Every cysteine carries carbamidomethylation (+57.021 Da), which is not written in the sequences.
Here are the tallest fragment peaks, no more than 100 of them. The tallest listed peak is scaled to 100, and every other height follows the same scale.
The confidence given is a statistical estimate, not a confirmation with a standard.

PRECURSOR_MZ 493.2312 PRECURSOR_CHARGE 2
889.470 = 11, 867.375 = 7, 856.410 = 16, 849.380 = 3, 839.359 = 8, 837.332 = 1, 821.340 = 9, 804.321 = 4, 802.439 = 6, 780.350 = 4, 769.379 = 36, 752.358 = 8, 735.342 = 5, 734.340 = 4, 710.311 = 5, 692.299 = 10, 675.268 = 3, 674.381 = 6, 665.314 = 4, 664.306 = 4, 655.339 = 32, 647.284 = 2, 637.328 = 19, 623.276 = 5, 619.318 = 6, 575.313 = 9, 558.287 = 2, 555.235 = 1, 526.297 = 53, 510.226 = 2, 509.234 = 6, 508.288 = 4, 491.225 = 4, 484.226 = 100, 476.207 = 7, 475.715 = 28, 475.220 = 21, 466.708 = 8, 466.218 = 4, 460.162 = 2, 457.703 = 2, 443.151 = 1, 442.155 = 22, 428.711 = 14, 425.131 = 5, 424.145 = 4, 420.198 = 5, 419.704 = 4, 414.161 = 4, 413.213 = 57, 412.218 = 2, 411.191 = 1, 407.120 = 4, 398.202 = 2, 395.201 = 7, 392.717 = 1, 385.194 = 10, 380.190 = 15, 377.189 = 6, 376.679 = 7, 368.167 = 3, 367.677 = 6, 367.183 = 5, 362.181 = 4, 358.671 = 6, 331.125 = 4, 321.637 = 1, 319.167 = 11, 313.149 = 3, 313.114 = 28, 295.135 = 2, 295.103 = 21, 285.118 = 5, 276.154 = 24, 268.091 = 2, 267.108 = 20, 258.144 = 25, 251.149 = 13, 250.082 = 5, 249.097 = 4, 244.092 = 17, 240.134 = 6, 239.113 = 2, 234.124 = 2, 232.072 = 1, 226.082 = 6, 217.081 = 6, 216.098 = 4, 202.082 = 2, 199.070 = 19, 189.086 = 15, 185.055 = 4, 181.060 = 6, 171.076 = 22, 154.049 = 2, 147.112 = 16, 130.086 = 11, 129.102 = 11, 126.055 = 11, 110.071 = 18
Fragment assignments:
147.112 y1 +K
276.154 y2 +E
413.213 y3 +H
526.297 y4 +L
655.339 y5 +E
769.379 y6 +N
385.194 y6++
856.410 y7 +S
428.711 y7++
217.081 b2 +ES
331.125 b3 +N
460.162 b4 +E
710.311 b6 +LH
839.359 b7 +E
129.102 y1-H2O
130.086 y1-NH3
258.144 y2-H2O
395.201 y3-H2O
508.288 y4-H2O
637.328 y5-H2O
319.167 y5-H2O++
752.358 y6-NH3
376.679 y6-NH3++
419.704 y7-H2O++
420.198 y7-NH3++
199.070 b2-H2O
313.114 b3-H2O
442.155 b4-H2O
555.235 b5-H2O
692.299 b6-H2O
821.340 b7-H2O
189.086 a2
484.226 prec-H2O++
202.082 SN internal
216.098 NE-CO internal
226.082 NE-H2O internal
239.113 HE-CO internal
244.092 NE internal
249.097 HE-H2O internal
251.149 LH internal
267.108 HE internal
362.181 ELH-H2O internal
380.190 ELH internal
509.234 ELHE internal
110.071 imm H
Assignment: ESNELHEK [very high]
PTMs: none | Molecular formula: C40H64N12O17 | Theoretical neutral mass: 984.4512 Da | Error: -3.4 ppm | Explained intensity: 70% | Bonds covered: 7 of 7 | Source protein: Coiled-coil domain-containing protein 158 (CCDC158, Q5M9N0) | Location: 96-103 | Organism: Homo sapiens | Measured neutral mass: 984.448 Da

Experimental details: The sample was obtained from Homo sapiens. The technique used to fragment the peptides was HCD.